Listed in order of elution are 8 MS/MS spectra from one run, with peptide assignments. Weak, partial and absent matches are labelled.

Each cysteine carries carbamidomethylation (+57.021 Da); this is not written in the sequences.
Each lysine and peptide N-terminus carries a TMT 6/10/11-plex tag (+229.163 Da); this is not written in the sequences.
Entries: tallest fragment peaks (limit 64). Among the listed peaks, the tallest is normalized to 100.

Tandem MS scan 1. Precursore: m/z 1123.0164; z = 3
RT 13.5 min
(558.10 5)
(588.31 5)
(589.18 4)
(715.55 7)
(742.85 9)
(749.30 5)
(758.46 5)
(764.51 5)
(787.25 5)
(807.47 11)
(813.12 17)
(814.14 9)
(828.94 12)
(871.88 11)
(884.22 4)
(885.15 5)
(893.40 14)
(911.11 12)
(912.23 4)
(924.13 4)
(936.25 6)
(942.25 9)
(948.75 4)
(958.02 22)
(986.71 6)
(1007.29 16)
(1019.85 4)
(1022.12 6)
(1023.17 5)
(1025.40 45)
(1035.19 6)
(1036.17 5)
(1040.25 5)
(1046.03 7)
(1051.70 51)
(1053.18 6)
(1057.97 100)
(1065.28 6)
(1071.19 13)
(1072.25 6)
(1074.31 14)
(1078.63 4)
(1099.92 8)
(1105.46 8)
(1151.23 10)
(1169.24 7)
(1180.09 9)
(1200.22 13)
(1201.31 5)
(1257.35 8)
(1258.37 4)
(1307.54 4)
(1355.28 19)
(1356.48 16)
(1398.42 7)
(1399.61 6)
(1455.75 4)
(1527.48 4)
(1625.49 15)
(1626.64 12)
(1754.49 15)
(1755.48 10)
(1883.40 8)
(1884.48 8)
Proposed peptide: EDDS[+79.9663]EGEES[+79.9663]EEEEEGEEEGS[+79.9663]ESES[+79.9663]R
How sure: 45%
Other candidates: EDDS[+79.9663]EGEES[+79.9663]EEEEEGEEEGS[+79.9663]ES[+79.9663]ESR (confidence 30%); EDDS[+79.9663]EGEES[+79.9663]EEEEEGEEEGSES[+79.9663]ES[+79.9663]R (confidence 10%)
The site of the modification is ambiguous.
Peak assignments for the first candidate:
558.10  y4
911.11  y7
1040.25  y8
1169.24  y9
1355.28  y11
742.85  y12^2+
807.47  y13^2+
871.88  y14^2+
936.25  y15^2+
885.15  b5
1625.49  b11
1754.49  b12
1883.40  b13
1007.29  b14^2+
1022.12  y8-18
1151.23  y9-18
758.46  y13-98^2+
1455.75  y24-98^2+
787.25  b5-98
924.13  b6-18
1053.18  b7-18
1527.48  b11-98
828.94  b12-98^2+
893.40  b13-98^2+
958.02  b14-98^2+
1180.09  b18-98^2+
813.12  y7-98 or b11^2+
1071.19  b7 or y9-98
1200.22  b8 or y10-98
912.23  y7 M+1
1626.64  b11 M+1
1755.48  b12 M+1
1884.48  b13 M+1

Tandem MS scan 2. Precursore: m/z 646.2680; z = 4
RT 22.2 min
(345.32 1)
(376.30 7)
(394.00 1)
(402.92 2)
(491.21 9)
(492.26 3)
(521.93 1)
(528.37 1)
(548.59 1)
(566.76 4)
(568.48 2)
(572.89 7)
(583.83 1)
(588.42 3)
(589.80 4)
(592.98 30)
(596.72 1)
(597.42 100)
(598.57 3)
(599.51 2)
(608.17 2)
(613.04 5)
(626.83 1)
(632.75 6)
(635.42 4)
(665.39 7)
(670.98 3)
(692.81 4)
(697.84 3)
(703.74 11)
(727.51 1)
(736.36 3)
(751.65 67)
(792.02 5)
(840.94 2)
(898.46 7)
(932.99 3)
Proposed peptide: SGKNS[+79.9663]QEDS[+79.9663]EDS[+79.9663]EDK
How sure: 60%
Other candidates: S[+79.9663]GKNSQEDS[+79.9663]EDS[+79.9663]EDK (confidence 30%)
The site of the modification is ambiguous.
Peak assignments for the first candidate:
376.30  y1
491.21  y2
635.42  b7^2+
692.81  b8^2+
898.46  b11^2+
402.92  y5-98^2+
792.02  b10-98^2+
932.99  b12-98^2+
703.74  a3 or b14-98^3+
492.26  y2 M+1

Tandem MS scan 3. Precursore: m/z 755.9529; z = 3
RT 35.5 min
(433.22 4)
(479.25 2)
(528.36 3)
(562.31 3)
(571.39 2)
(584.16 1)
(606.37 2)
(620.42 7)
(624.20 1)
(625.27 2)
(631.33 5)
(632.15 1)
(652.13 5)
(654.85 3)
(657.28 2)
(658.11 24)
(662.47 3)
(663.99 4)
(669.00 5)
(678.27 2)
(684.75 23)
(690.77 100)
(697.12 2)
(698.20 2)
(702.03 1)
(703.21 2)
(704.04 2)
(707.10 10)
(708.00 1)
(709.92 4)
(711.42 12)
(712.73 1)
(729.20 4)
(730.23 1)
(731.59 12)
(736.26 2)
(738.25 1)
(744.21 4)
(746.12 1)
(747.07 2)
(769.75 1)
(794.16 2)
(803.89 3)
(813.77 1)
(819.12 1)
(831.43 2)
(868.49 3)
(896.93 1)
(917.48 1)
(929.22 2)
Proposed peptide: RYS[+79.9663]GS[+79.9663]DS[+79.9663]DSIS[+79.9663]EGK
How sure: 50%
Other candidates: RY[+79.9663]SGS[+79.9663]DS[+79.9663]DSIS[+79.9663]EGK (confidence 20%); RY[+79.9663]S[+79.9663]GSDS[+79.9663]DSIS[+79.9663]EGK (confidence 15%); RY[+79.9663]S[+79.9663]GS[+79.9663]DSDSIS[+79.9663]EGK (confidence 5%)
The site of the modification is ambiguous.
Peak assignments for the first candidate:
433.22  y2
562.31  y3
729.20  y4
528.36  b6^2+
631.33  y4-98
711.42  y4-18
831.43  y6-98
620.42  b8-98^2+
803.89  b11-98^2+
868.49  b12-98^2+
632.15  y4-98 M+1
730.23  y4 M+1

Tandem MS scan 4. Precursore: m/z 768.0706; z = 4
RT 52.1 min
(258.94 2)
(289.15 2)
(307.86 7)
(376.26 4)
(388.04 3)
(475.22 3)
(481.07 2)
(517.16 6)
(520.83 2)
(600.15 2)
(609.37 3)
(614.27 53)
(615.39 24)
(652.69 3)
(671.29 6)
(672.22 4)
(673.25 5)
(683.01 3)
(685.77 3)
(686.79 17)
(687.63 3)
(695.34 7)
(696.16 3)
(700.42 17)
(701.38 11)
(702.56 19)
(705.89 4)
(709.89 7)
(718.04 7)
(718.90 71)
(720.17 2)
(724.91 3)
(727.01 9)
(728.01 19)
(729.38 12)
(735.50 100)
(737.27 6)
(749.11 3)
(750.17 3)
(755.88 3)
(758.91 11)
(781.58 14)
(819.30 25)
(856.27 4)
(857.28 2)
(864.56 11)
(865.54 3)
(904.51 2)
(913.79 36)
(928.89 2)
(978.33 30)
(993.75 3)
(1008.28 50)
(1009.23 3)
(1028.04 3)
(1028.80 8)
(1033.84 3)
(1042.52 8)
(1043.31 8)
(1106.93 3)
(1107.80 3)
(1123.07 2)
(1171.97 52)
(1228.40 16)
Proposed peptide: SQ[+0.9840]TT[+79.9663]TERDS[+79.9663]DTDVEEEELPVENR
How sure: 10%
Other candidates: SQTTTERDS[+79.9663]DT[+79.9663]DVEEEELPVENR at M+1 (confidence 10%); S[+79.9663]QTTTERDS[+79.9663]DTDVEEEELPVENR at M+1 (confidence 5%); S[+79.9663]QTTTERDSDT[+79.9663]DVEEEELPVENR at M+1 (confidence 5%)
Peak assignments for the first candidate:
517.16  y4
258.94  y4^2+
614.27  y5
727.01  y6
856.27  y7
729.38  y12^2+
728.01  b4
913.79  b13^2+
1042.52  b15^2+
1171.97  b17^2+
1228.40  b18^2+
993.75  b15-98^2+
864.56  b13-98^2+ or b12^2+
978.33  y16^2+ or b14^2+
615.39  y5 M+1
857.28  y7 M+1

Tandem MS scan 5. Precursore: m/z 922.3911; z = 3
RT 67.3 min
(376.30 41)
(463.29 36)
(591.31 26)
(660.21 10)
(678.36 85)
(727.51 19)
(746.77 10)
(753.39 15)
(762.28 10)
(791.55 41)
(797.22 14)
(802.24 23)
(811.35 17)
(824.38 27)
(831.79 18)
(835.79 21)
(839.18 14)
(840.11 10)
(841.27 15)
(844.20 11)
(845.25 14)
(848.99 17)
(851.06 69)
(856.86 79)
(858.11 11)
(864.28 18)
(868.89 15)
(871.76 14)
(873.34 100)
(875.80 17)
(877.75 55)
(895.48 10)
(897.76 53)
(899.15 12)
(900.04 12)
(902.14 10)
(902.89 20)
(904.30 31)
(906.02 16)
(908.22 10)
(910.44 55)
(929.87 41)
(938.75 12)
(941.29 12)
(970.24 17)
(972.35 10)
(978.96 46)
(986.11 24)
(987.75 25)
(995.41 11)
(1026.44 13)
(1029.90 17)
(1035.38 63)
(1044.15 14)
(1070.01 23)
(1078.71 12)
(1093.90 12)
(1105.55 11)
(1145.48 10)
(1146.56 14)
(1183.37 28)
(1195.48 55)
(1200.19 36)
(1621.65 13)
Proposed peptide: NS[+79.9663]ADDEELT[+79.9663]NDS[+79.9663]LTLSQSK
How sure: 85%
Other candidates: NS[+79.9663]ADDEELT[+79.9663]NDSLT[+79.9663]LSQSK (confidence 10%); NS[+79.9663]ADDEELTNDS[+79.9663]LT[+79.9663]LSQSK (confidence 5%)
The site of the modification is ambiguous.
Peak assignments for the first candidate:
376.30  y1
463.29  y2
591.31  y3
678.36  y4
791.55  y5
941.29  b6
1183.37  b8
797.22  b11^2+
1195.48  b18^2+
986.11  y15-98^2+
972.35  b7-98
831.79  b12-98^2+
871.76  b12-18^2+
938.75  b14-98^2+
978.96  b14-18^2+
995.41  b15-98^2+
1146.56  b18-98^2+
1035.38  y15^2+ or b15-18^2+

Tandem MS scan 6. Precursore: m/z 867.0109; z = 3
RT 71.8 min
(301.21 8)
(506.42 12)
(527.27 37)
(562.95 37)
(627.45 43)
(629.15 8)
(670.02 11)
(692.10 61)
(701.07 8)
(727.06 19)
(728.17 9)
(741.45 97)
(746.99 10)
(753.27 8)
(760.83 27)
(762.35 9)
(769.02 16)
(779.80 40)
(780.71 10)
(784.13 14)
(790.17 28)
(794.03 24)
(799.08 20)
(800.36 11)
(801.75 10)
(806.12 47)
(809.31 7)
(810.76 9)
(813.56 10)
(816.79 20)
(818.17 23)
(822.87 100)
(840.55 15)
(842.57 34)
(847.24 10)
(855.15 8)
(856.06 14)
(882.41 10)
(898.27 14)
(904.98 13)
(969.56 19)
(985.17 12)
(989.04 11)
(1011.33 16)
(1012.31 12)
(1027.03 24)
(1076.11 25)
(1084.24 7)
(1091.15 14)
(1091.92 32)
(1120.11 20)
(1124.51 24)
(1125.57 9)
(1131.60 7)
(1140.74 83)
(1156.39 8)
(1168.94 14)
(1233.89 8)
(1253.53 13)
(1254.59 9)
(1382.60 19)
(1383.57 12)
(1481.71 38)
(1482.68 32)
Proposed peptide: APEPEEEIEEVEES[+79.9663]EDEGED
How sure: 90%
Other candidates: none
Peak assignments:
989.04  y8
301.21  b1
527.27  b3
753.27  b5
882.41  b6
1011.33  b7
506.42  b7^2+
1124.51  b8
562.95  b8^2+
1253.53  b9
627.45  b9^2+
1382.60  b10
692.10  b10^2+
1481.71  b11
741.45  b11^2+
806.12  b12^2+
1076.11  b16^2+
1140.74  b17^2+
1168.94  b18^2+
1233.89  b19^2+
762.35  y7-98
904.98  b14-98^2+
969.56  b15-98^2+
1027.03  b16-98^2+
1091.92  b17-98^2+
1131.60  b17-18^2+
1120.11  b18-98^2+
1012.31  b7 M+1
1125.57  b8 M+1
1254.59  b9 M+1
1383.57  b10 M+1
1482.68  b11 M+1

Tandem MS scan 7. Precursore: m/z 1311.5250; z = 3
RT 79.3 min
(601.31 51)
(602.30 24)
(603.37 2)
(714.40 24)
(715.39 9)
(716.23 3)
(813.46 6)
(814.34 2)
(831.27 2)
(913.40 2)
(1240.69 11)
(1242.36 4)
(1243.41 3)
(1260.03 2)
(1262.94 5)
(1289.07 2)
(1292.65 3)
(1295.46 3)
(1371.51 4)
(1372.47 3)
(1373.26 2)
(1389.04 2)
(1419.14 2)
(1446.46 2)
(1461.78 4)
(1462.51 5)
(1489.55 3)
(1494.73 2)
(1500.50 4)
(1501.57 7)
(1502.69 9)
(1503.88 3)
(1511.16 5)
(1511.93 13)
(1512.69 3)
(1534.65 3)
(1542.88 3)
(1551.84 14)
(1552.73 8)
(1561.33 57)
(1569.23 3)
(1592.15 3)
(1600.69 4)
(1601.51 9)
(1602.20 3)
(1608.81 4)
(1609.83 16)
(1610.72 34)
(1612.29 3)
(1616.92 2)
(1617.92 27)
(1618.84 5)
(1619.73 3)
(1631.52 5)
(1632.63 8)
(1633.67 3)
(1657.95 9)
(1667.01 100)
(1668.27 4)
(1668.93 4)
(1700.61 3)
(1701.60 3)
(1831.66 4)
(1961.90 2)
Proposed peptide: EVEEDS[+79.9663]EDEEMSEDEEDDSS[+79.9663]GEEVVIPQK at M+1
How sure: 35%
Other candidates: EVEEDS[+79.9663]EDEEMSEDEEDDS[+79.9663]SGEEVVIPQK at M+1 (confidence 30%); EVEEDS[+79.9663]EDEEMS[+79.9663]EDEEDDSSGEEVVIPQK at M+1 (confidence 25%)
The site of the modification is ambiguous.
Peak assignments for the first candidate:
601.31  y3
714.40  y4
813.46  y5
1608.81  y25^2+
831.27  b5
1242.36  b8
1371.51  b9
1500.50  b10
1631.52  b11
1609.83  b25^2+
1700.61  b12-18
602.30  y3 M+1
715.39  y4 M+1
814.34  y5 M+1
1243.41  b8 M+1
1701.60  b12-18 M+1

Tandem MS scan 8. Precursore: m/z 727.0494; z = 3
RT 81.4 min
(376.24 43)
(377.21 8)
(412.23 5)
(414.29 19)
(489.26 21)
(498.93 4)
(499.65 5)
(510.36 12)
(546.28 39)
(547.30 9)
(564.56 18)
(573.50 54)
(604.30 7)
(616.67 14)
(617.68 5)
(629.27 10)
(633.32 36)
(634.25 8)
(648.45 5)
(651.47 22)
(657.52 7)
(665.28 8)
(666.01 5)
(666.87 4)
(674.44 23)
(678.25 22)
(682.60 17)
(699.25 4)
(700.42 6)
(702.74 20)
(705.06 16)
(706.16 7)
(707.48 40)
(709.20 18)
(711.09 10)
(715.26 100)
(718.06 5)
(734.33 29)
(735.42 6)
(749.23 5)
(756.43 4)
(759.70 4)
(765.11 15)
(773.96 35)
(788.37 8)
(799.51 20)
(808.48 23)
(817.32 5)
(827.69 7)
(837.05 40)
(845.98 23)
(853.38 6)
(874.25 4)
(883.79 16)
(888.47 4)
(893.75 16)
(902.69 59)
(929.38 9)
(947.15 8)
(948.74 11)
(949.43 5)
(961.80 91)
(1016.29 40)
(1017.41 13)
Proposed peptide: PS[+79.9663]PGTPTSPSNLTSGLK
How sure: 35%
Other candidates: PSPGT[+79.9663]PTSPSNLTSGLK (confidence 35%); PSPGTPTS[+79.9663]PSNLTSGLK (confidence 25%); PSPGTPT[+79.9663]SPSNLTSGLK (confidence 5%)
The site of the modification is ambiguous.
Peak assignments for the first candidate:
376.24  y1
489.26  y2
546.28  y3
633.32  y4
734.33  y5
573.50  y9^2+
616.67  y10^2+
749.23  b5
773.96  b13^2+
817.32  b14^2+
845.98  b15^2+
902.69  b16^2+
929.38  b7-18
674.44  b12-98^2+
808.48  b14-18^2+
837.05  b15-18^2+
853.38  b16-98^2+
377.21  y1 M+1
547.30  y3 M+1
634.25  y4 M+1
735.42  y5 M+1

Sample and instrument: The sample analysed here came from Homo sapiens. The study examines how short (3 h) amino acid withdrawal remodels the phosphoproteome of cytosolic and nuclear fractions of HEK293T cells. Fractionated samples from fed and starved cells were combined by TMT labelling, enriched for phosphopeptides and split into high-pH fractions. Nuclear/cytosolic fractionation; LysC/trypsin digestion, TMT labelling and pooling, Fe-NTA phosphopeptide enrichment, high-pH reversed-phase fractionation (6 fractions); nanoLC on Accucore150 C18, Orbitrap Fusion Lumos, SPS-MS3 TMT. Sample conditions: strain: HEK293T; material: cells; extract: phosphopeptide enrichment (Fe-NTA); fraction: 1. Digested with trypsin. These are CID spectra acquired on Orbitrap Fusion Lumos. Fragment m/z values are accurate only to about 0.5.